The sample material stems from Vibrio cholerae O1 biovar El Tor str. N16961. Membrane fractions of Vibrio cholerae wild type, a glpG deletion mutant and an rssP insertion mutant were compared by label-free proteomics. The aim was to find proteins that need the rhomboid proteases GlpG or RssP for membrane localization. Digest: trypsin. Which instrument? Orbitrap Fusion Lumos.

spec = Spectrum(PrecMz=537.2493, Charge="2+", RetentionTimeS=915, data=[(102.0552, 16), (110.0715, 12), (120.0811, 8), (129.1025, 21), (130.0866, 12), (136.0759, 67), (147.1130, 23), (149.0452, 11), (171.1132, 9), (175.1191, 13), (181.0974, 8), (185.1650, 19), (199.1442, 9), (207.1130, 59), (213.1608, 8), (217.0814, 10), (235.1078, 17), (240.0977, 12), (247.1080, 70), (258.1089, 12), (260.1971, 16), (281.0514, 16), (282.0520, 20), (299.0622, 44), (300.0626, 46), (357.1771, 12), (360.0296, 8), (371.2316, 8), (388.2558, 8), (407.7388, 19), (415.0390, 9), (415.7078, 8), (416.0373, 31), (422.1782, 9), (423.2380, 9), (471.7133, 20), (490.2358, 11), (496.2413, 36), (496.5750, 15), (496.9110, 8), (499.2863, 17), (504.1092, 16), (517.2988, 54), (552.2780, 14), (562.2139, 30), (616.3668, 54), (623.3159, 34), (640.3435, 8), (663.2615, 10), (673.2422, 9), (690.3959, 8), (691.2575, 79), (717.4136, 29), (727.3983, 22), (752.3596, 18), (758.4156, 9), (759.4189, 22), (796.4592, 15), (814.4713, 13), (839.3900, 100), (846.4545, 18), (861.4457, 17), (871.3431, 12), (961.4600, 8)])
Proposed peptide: AYSEAETFR (prob. 99%)
PTMs: none; Chemical formula: C47H68N12O17; Explained intensity: 26%; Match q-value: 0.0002; Organism: Vibrio cholerae; Order not shown by the fragments: A1-Y2, T7-F8
Ion assignments:
ion	m/z
Imm-E	102.06
Imm-F	120.08
Imm-Y	136.08
y1	175.12
a2	207.11
b2	235.11
y3	423.24
y4	552.28
y5	623.32
y6	752.36
y7	839.39